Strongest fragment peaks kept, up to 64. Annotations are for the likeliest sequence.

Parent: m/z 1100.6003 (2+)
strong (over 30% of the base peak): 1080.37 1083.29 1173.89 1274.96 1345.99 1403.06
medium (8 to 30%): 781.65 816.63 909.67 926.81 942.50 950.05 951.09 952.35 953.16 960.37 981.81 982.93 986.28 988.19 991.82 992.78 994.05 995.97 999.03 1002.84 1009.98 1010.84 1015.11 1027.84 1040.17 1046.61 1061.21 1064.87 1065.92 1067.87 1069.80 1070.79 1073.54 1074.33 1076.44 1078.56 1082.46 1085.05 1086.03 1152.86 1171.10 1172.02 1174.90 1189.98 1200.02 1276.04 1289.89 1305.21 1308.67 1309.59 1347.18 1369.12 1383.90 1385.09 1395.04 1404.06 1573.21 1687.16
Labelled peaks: 1173.89 y(11)+, 1274.96 y(12)+ +T, 1345.99 y(13)+ +A, 1403.06 y(14)+ +G, 1573.21 y(16)+ +GL, 1687.16 y(17)+ +N, 926.81 b(10)+, 1027.84 b(11)+ +T, 1369.12 b(14)+ +PLM, 781.65 b(8)-NH3+, 909.67 b(10)-NH3+, 1174.90 y(11)+ isotope, 1276.04 y(12)+ isotope, 1347.18 y(13)+ isotope, 1404.06 y(14)+ isotope
Best match: VALMVNGLGATPLMELMIAAGK (90%)
Mods: none; Formula: C97H170N24O27S3; Calculated monoisotopic mass: 2199.1829 Da; Share of listed intensity explained: 35%; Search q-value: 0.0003; Stretches of unproven order: V1-V5, G7-L8, P12-M14, E15-K22

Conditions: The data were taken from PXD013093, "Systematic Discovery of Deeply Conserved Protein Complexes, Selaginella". The sample was prepared from Selaginella moellendorffii. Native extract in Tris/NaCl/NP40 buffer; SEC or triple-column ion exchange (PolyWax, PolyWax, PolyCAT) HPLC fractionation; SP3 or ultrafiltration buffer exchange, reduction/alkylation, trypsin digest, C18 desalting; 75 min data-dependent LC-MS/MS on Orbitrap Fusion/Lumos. Sample details: run type: fraction series; material: green tissue; extract: native protein extract, size exclusion chromatography; fraction: SEC fraction 20. Proteins were digested with trypsin. Instrument for these spectra: Orbitrap Fusion Lumos. Low-resolution MS/MS; allow 0.5 m/z on fragment masses.